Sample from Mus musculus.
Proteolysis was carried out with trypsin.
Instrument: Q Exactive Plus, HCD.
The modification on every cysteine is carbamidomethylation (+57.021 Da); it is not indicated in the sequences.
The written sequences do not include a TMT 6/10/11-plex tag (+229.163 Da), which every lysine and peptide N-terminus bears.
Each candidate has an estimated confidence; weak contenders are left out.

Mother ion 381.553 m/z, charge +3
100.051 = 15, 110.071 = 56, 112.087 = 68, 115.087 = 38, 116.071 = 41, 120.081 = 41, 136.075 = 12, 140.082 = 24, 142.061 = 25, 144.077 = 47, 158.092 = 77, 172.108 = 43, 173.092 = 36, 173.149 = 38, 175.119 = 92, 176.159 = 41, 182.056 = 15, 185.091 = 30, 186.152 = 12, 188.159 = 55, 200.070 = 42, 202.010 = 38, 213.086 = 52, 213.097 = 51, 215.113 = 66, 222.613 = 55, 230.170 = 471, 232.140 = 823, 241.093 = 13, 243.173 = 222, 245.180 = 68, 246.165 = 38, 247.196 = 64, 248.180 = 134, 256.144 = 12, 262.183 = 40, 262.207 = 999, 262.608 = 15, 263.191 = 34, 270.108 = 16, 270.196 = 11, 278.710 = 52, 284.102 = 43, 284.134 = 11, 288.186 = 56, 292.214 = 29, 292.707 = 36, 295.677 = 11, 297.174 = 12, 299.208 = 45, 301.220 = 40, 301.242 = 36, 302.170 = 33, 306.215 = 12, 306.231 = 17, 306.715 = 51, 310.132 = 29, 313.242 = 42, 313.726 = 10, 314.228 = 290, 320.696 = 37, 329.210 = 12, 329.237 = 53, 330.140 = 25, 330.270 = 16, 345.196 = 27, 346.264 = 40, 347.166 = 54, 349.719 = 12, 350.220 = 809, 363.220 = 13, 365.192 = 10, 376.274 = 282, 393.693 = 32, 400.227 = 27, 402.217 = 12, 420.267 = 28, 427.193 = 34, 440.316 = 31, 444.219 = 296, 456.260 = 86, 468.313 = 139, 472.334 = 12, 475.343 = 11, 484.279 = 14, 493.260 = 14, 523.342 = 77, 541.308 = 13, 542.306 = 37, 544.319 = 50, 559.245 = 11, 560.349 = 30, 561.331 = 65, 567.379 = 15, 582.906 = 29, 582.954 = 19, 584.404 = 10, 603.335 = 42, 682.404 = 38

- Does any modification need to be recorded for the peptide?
  Nope.

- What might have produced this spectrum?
  VRVDPDGR
Match probability: 0.99

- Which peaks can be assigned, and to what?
  232.14 [y2], 350.22 [b4²⁺], 230.17 [intact tag], 444.22 [y4], 243.17 [b2²⁺], 468.31 [b2-NH3], 175.12 [y1], 456.26 [b6²⁺], 158.09 [y1-NH3], 112.09 [imm. R-NH3], 215.11 [y2-NH3], 222.61 [y4²⁺], 347.17 [y3], 329.24 [b1], 682.40 [b4-NH3], 292.71 [b3²⁺], 301.24 [a1], 427.19 [y4-NH3], 330.14 [y3-NH3], 270.11 [internal PDG], 567.38 [b3-NH3], 559.25 [y5], 584.40 [b3]

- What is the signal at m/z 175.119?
  You are looking at y1 at m/z 175.119, which corresponds to the last residue (R), charge 1+.

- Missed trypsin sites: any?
  Missed cleavages: 1; C-terminal to R2.

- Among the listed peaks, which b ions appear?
  b1, b2, b3, b4 and b6.

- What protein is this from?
  Cleavage and polyadenylation specificity factor subunit 1 (Cpsf1, Q9EPU4), residues 141 to 148.